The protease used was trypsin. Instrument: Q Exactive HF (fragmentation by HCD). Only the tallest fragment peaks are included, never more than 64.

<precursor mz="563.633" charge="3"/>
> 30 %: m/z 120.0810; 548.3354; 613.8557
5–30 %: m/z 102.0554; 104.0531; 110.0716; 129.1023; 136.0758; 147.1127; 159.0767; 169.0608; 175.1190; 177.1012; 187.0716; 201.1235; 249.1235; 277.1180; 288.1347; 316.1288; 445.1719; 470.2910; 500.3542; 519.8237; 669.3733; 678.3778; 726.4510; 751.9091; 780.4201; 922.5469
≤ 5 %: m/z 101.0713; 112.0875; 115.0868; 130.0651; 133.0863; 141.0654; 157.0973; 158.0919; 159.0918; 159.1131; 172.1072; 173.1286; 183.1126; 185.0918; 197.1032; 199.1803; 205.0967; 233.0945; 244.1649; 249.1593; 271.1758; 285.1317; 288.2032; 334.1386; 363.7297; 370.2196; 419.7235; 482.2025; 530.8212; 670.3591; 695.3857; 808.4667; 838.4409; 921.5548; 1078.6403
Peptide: EGFEMGVGRPEVIIR [0.99]
Annotation: 120.0810 [imm F]; 548.3354 [y10(2+)]; 613.8557 [y11(2+)]; 175.1190 [y1]; 678.3778 [y12(2+)]; 726.4510 [y6]; 470.2910 [y8(2+)]; 102.0554 [a1]; 277.1180 [internal FE]; 129.1023 [internal GV-28]; 669.3733 [y12-18(2+)]; 445.1719 [b4-18]; 316.1288 [b3-18]; 187.0716 [b2]; 519.8237 [y9(2+)]; 922.5469 [y8-17]; 169.0608 [b2-18]; 751.9091 [y13(2+)]; 780.4201 [y14(2+)]; 500.3542 [y4]; 177.1012 [internal GF-28]; 159.0767 [a2]; 249.1235 [internal FE-28]; 104.0531 [imm M]; 271.1758 [y2-17]; 334.1386 [b3]; 157.0973 [internal GV]; 288.2032 [y2]; 158.0919 [y1-17]; 370.2196 [internal GVGR]; 112.0875 [imm R-17]; 205.0967 [internal GF]; 1078.6403 [y10-17]; 363.7297 [y6(2+)]; 921.5548 [y8-18]